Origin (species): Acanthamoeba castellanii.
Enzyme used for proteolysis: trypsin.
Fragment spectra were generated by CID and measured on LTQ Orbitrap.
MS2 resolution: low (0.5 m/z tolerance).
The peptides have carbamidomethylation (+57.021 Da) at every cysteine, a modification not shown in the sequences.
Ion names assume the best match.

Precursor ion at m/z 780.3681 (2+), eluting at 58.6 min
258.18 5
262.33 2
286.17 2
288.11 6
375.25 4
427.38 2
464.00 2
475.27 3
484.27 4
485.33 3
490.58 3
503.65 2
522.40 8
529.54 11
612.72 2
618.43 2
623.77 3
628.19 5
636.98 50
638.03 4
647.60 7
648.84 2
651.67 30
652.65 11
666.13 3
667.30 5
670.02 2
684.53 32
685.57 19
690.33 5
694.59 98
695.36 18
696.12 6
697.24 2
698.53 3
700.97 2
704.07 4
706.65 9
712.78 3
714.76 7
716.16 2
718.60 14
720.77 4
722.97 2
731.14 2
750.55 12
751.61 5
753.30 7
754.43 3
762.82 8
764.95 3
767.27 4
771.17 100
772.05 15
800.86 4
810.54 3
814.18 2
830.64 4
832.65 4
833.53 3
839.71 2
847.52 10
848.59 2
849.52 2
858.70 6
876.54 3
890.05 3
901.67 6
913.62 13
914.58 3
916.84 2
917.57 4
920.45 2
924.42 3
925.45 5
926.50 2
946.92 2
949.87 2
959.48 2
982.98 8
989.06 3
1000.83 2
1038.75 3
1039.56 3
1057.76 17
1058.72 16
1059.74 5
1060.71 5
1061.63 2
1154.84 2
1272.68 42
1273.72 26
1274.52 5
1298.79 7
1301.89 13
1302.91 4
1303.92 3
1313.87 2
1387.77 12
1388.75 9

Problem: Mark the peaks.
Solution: 262.33 = y2 | 375.25 = y3 | 522.40 = y4 | 750.55 = y6 | 913.62 = y7 | 1272.68 = y10 | 636.98 = y10++ | 1387.77 = y11 | 694.59 = y11++ | 810.54 = b7 | 925.45 = b8 | 1298.79 = b11 | 618.43 = y5-NH3 | 771.17 = parent-H2O++ | 751.61 = y6 isotope | 914.58 = y7 isotope | 926.50 = b8 isotope | 1273.72 = y10 isotope | 1388.75 = y11 isotope

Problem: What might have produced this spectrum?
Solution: TADPDFYDIFIDK, almost certain

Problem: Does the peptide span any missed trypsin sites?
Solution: Zero.

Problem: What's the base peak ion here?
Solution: You are looking at parent-H2O++ at m/z 771.17, which corresponds to the whole peptide after loss of water.